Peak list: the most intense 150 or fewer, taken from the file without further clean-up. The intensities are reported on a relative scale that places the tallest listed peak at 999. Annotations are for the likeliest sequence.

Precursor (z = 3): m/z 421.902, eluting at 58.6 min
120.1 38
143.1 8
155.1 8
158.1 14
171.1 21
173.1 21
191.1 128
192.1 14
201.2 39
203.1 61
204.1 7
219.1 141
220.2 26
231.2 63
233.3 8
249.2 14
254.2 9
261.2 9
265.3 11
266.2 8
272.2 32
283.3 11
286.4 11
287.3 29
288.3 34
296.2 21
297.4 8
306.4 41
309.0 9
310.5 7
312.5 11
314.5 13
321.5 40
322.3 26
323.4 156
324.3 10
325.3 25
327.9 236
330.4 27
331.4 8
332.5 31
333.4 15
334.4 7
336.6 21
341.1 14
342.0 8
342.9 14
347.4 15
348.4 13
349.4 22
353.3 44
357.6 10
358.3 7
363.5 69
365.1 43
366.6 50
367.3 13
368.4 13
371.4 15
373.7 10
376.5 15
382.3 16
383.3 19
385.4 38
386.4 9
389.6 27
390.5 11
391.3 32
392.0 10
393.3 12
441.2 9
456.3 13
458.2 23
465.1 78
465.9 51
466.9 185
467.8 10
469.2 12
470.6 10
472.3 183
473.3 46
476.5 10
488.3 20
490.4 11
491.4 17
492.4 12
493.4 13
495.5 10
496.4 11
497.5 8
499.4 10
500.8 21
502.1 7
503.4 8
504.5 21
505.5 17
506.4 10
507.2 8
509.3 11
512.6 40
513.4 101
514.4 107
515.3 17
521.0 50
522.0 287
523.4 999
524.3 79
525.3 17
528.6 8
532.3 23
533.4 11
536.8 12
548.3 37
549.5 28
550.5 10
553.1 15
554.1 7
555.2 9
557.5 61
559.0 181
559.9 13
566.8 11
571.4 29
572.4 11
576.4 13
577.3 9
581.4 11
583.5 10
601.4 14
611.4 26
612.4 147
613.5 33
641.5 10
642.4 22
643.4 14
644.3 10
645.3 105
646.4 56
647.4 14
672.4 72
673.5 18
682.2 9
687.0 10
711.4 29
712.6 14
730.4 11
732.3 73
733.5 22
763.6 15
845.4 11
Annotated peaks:
  548.3 y_5
  645.3 y_6
  323.4 y_6++
  732.3 y_7
  466.9 y_9++
  523.4 y_10++
  559.0 y_11++
  219.1 b_2
  532.3 b_5
  191.1 a_2
  514.4 y_10-H2O++ or b_5-H2O
  533.4 b_5 M+1
  646.4 y_6 M+1
  733.5 y_7 M+1
Peptide call: FALSLSPGAHQK(+8.01) (very high)
Formula: C51[13C]6H90N14[15N]2O16
Monoisotopic mass: 1262.6863 Da
Cleavages seen: 6 of 11
Residues whose order the peaks leave open: S4-L5, G8-K12

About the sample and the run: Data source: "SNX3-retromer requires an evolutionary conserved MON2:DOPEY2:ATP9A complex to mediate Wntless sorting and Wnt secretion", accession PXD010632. Species sampled: Homo sapiens. Experimental condition: strain: RPE-1; material: cell lysate; extract: GFP nanotrap immunoprecipitation; silac channels: GFP (light), GFP-SNX3 (medium), GFP-SNX12 (heavy). Protein cleavage by trypsin. For these measurements the instrument was LTQ Orbitrap Velos and fragmentation was done by CID. The fragment scans are low resolution (about ±0.5 m/z).